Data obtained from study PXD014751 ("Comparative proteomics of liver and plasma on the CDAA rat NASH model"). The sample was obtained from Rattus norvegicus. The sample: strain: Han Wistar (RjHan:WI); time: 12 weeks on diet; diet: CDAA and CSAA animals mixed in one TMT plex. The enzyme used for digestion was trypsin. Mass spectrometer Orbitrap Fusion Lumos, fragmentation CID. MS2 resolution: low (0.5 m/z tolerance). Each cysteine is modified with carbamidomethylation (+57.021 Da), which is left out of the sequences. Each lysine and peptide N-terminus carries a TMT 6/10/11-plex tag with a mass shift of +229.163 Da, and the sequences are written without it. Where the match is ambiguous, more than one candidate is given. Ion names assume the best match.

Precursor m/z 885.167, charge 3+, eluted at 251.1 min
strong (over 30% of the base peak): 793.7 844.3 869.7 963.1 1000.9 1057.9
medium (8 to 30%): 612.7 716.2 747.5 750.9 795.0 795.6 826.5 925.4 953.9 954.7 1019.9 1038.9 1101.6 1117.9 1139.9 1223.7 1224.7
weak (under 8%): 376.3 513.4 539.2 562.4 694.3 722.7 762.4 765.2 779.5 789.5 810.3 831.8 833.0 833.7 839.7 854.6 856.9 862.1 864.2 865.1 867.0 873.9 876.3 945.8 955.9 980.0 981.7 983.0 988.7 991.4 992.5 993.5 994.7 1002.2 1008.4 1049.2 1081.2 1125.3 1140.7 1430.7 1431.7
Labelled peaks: 376.3 [y1 +K]; 562.4 [y2 +W]; 747.5 [y4 +GQ]; 992.5 [y6 +NM]; 1430.7 [y10]; 716.2 [y10++]; 513.4 [b3 +GIL]; 1223.7 [b9]; 612.7 [b9++]; 953.9 [b15++]; 1139.9 [b18++ +GQW]; 993.5 [y6 isotope]; 1224.7 [b9 isotope]; 1431.7 [y10 isotope]
Peptide matches:
  GILPLSWNIPELVNMGQWK (more likely than not)